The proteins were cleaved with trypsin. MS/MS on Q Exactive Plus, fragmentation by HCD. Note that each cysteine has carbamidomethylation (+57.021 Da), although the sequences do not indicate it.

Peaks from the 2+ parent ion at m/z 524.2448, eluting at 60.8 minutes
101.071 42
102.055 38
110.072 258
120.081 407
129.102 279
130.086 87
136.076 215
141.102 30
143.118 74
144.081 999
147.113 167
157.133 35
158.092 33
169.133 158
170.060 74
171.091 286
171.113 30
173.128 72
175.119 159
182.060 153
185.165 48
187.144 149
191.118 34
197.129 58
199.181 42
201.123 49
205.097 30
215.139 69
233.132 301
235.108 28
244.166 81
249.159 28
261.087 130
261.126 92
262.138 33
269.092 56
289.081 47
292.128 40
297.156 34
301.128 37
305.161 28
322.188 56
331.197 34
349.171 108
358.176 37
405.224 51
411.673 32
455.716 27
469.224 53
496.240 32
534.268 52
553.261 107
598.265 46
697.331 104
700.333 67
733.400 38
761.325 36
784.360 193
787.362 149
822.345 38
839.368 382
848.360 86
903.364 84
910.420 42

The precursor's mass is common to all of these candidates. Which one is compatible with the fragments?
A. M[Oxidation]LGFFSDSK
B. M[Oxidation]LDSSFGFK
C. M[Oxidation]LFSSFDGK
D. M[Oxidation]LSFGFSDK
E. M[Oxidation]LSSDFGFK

D fits best. Matched fragment ions of the b and y series: 4 for A, 3 for B, 4 for C, 8 for D and 4 for E.

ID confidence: 99%
Peak labels:
ion	m/z
imm. F	120.081
y1-H2O	129.102
y1-NH3	130.086
y1	147.113
b2-CH4SO	197.129
a2	233.132
b2	261.126
y2	262.138
internal SFG	292.128
y3	349.171
y4	496.240
y5	553.261
y6	700.333
y7	787.362